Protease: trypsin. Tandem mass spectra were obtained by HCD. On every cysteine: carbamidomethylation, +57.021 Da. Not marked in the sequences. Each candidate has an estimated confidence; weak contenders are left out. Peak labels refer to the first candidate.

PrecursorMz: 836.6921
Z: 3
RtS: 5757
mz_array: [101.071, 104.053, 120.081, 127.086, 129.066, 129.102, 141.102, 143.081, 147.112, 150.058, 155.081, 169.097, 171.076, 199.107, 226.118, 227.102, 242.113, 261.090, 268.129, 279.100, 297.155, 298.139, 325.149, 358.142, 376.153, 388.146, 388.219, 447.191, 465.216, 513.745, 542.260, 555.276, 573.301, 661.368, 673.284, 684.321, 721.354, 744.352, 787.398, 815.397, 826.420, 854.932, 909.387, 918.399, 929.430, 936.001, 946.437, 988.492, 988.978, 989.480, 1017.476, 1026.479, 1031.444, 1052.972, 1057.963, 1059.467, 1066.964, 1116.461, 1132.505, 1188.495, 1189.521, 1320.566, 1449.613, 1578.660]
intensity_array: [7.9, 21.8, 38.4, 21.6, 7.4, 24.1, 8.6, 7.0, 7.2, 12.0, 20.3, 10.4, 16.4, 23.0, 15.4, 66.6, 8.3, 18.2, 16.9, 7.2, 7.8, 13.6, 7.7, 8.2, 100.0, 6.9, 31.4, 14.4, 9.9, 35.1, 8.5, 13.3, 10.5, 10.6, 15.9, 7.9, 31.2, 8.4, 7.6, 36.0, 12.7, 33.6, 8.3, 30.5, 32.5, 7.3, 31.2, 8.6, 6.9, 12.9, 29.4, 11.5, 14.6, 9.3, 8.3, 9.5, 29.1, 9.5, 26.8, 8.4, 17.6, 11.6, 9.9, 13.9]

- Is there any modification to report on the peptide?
  Yes. Modification list: deamidation on N11.

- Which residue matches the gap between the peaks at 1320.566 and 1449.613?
  Observed 129.047, residue mass 129.043, matched to glutamate (E).

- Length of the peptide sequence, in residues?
  Residues: 23.

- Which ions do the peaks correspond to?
  104.053 [imm. M] | 127.086 [b2-NH3++] | 141.102 [internal-AP-CO] | 150.058 [y1] | 169.097 [internal-AP] | 199.107 [internal-EP-CO] | 227.102 [internal-EP] | 261.090 [y2-H2O] | 279.100 [y2] | 298.139 [internal-PEA] | 358.142 [y3-H2O] | 376.153 [y3] | 388.146 [internal-NEGS] | 447.191 [y4] | 465.216 [b9-NH3++] | 673.284 [y6] | 744.352 [b7] | 815.397 [b8] | 909.387 [b17-H2O++] | 918.399 [b17++] | 946.437 [b9] | 989.480 [a10] | 1017.476 [b10] | 1031.444 [b19++] | 1057.963 [b20-H2O++] | 1059.467 [y9] | 1066.964 [b20++] | 1132.505 [b11] | 1188.495 [y10] | 1189.521 [b12] | 1320.566 [b13] | 1449.613 [b14] | 1578.660 [b15]

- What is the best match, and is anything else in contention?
  RLNEGSSAMAN[+0.9840]GMEEKEPEAPEM, confident

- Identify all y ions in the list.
  y1, y2, y3, y4, y6, y9 and y10.

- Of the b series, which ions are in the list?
  b7, b8, b9, b10, b11, b12, b13, b14, b15, b17, b19 and b20.

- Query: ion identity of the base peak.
  You are looking at y3 at m/z 376.153, which corresponds to the last 3 residues (PEM), charge 1+.